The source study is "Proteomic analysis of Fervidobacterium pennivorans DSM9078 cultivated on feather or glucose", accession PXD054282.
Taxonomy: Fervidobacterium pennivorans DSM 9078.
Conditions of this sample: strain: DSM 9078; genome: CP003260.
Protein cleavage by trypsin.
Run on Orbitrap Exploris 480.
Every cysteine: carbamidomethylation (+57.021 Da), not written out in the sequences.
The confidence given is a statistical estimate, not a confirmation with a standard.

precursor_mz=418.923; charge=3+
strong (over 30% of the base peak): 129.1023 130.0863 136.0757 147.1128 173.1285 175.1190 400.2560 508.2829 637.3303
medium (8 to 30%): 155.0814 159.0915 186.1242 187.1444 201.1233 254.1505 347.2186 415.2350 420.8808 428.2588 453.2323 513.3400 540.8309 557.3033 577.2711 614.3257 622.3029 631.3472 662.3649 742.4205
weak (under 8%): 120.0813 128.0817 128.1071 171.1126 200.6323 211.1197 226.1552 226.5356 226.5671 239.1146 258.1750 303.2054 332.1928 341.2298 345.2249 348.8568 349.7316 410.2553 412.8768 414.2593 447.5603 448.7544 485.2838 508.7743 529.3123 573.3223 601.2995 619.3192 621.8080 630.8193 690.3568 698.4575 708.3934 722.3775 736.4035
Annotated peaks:
147.1128: y1 +K
303.2054: y3 +GV
400.2560: y4 +P
200.6323: y4(2+)
513.3400: y5 +L
698.4575: y7 +GK
349.7316: y7(2+)
341.2298: b3 +RLA
428.2588: b4 +S
557.3033: b5 +E
614.3257: b6 +G
742.4205: b7 +K
129.1023: y1-H2O
130.0863: y1-NH3
410.2553: b4-H2O
529.3123: a5
254.1505: internal PGV
Ranking:
* RLASEGKLPGVK	firm, 99%
Modified residues: none; Elemental formula: C55H99N17O16; Theoretical neutral mass: 1253.7456 Da; Intensity explained: 35%; Bond coverage: 8 of 11; Source protein: Small ribosomal subunit protein uS14 (rpsZ, H9UD84); Protein positions: 46-57; Precursor neutral mass: 1253.747 Da; Order not fixed by the main ion series: R1-A3, G10-V11